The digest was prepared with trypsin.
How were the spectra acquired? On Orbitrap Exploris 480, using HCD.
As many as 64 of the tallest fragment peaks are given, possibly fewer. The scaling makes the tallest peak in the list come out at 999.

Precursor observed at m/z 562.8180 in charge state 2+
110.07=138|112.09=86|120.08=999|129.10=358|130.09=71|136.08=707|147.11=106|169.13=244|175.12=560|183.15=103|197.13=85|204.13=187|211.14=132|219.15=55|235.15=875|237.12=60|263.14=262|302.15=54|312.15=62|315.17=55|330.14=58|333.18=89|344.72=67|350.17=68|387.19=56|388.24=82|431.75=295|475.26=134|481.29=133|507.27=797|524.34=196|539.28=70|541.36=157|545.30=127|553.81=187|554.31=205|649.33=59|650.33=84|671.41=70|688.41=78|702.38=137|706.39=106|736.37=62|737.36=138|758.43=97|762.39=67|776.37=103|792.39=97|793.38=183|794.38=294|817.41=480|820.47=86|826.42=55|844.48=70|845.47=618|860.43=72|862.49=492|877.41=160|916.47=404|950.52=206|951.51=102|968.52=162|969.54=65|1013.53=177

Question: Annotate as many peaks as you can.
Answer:
ion	m/z
y1 +R	175.12
y4 +PLR	541.36
y5++ +F	344.72
y6++ +S	388.24
y7 +S	862.49
y7++	431.75
y8++ +V	481.29
b2 +YV	263.14
b3 +S	350.17
b8	950.52
y4-NH3	524.34
y5-NH3	671.41
y6-NH3	758.43
y7-H2O	844.48
y7-NH3	845.47
a2	235.15
prec-H2O++	553.81
prec-NH3++	554.31
R-NH3 immonium	112.09
F immonium	120.08
Y immonium	136.08

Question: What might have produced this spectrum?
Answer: YVSSFPLRR
Est. probability: 99%
Competing matches: n/a
Probable co-eluting peptide: LPVDNLAQEK, 2+, precursor 563.81. Ions: y1 147.11, b2 211.14, y4 475.26, b5 539.28, y6 702.38, y7 817.41, y8 916.47, y9 1013.53